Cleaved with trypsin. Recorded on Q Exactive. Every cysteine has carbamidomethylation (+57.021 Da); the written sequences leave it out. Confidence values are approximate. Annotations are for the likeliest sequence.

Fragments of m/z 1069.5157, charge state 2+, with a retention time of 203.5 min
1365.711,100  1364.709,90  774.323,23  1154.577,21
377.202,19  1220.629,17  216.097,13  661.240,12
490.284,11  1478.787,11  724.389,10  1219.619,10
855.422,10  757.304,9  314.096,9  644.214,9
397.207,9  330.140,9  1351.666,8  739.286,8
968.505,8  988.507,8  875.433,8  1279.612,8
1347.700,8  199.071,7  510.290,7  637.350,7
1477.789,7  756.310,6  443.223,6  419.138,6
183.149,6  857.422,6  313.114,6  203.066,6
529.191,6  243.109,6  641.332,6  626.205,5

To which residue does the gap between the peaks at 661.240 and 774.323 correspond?
The peaks are 113.083 apart, matching leucine or isoleucine (L/I) with residue mass 113.084.

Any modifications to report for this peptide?
No, there is none to report.

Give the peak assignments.
377.202: y3
490.284: y4
637.350: y5
724.389: y6
855.422: y7
968.505: y8
1154.577: y10
1364.709: y12
1477.789: y13
203.066: b2
419.138: b4
661.240: b6
774.323: b7
1347.700: y12-NH3
314.096: b3-H2O
529.191: b5-H2O
644.214: b6-NH3
756.310: b7-H2O
757.304: b7-NH3
216.097: internal-SQ
243.109: internal-QN
330.140: internal-SQN
397.207: internal-PIGE
443.223: internal-SQNL
510.290: internal-PIGEL
641.332: internal-PIGELM
1365.711: y12 iso1
1478.787: y13 iso1

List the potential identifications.
DSESQNLPIGELMSFITEK (prob. 0.99)

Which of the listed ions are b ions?
b2, b4, b6 and b7.

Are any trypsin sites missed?
None present.

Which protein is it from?
Proline--tRNA ligase (proS, Q9I502), residues 550 to 568.

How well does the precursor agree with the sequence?
theoretical_mz=1069.5197; error=-3.8 ppm.